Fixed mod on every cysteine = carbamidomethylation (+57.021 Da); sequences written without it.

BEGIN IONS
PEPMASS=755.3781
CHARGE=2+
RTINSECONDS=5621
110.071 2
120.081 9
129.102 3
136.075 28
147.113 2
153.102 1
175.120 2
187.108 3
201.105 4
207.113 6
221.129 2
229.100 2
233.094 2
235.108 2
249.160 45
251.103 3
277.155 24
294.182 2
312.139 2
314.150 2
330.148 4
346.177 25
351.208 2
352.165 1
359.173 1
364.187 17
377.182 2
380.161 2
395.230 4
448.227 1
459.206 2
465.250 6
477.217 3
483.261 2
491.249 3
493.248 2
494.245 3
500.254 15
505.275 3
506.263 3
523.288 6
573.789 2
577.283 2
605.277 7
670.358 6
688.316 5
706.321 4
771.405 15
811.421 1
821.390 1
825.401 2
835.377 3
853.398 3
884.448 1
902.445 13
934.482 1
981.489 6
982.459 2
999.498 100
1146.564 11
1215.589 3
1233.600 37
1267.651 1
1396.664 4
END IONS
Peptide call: LYSFPMTFQTFK
Match confidence: 99%
PTMs: none; Chemical formula: C74H104N14O18S; Precursor mass error: +2.8 ppm; Matched intensity: 89%; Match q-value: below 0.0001; Protein: Rhoptry neck protein RON3 (RON3, S8EX30); Residues: 947-958; Precursor neutral mass: 1508.742 Da; Order not shown by the fragments: none
Assignments: y(1) +K at 147.11, y(2) +F at 294.18, y(3) +T at 395.23, y(4) +Q at 523.29, y(5) +F at 670.36, y(6) +T at 771.41, y(7) +M at 902.45, y(8) +P at 999.50, y(8)²⁺ at 500.25, y(9) +F at 1146.56, y(9)²⁺ at 573.79, y(10) +S at 1233.60, y(11) +Y at 1396.66, b(2) +LY at 277.16, b(3) +S at 364.19, y(1)-H2O at 129.10, y(4)-H2O at 505.28, y(4)-NH3 at 506.26, y(8)-H2O at 981.49, y(8)-H2O²⁺ at 491.25, y(10)-H2O at 1215.59, b(3)-H2O at 346.18, b(4)-H2O at 493.25, a(2) at 249.16, int. PM-CO at 201.11, int. SF-CO at 207.11, int. PM at 229.10, int. MT at 233.09, int. SF at 235.11, int. YS at 251.10, int. PMT-H2O at 312.14, int. PMT at 330.15, int. TFQ-H2O at 359.17, int. TFQ at 377.18, int. FPMT at 477.22, int. PMTFQ at 605.28, int. PMTFQT at 706.32, Imm-F at 120.08, Imm-Y at 136.08

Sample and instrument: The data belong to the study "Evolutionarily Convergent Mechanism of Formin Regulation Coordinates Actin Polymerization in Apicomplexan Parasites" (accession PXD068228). Sample: Toxoplasma gondii ME49. Experimental condition: strain: ME49; extract: in-gel tryptic digest. Digestion protease: trypsin. MS instrument: Orbitrap Eclipse.